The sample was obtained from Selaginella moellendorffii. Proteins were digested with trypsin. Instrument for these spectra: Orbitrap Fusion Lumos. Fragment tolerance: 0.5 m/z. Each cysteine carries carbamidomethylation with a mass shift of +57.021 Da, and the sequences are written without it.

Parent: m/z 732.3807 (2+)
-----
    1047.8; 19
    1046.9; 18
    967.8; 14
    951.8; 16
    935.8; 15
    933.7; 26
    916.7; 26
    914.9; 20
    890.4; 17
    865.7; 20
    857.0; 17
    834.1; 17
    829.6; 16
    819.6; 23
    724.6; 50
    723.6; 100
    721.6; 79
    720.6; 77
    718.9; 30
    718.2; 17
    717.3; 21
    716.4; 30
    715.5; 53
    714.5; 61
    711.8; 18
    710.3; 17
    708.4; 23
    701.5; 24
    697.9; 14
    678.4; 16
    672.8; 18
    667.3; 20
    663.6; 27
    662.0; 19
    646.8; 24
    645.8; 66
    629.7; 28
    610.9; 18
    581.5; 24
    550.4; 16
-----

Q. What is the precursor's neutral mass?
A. 1462.747 Da, obtained as 2 × (m/z − 1.00728).

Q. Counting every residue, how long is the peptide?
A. 14 residues in total.

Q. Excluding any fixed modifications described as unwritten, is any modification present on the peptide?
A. Yes, the peptide is modified: oxidation on M12.

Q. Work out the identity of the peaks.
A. 550.4 (y4); 663.6 (y5); 720.6 (y6); 819.6 (y7); 933.7 (y8); 1046.9 (y9); 645.8 (y12^2); 723.6 (precursor-18^2)

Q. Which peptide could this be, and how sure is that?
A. SSATALNVGLDM(+15.99)IR (confidence 95%)

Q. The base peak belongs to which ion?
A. The peak at m/z 723.6 is the ion precursor-18^2, which here means the whole peptide after loss of water.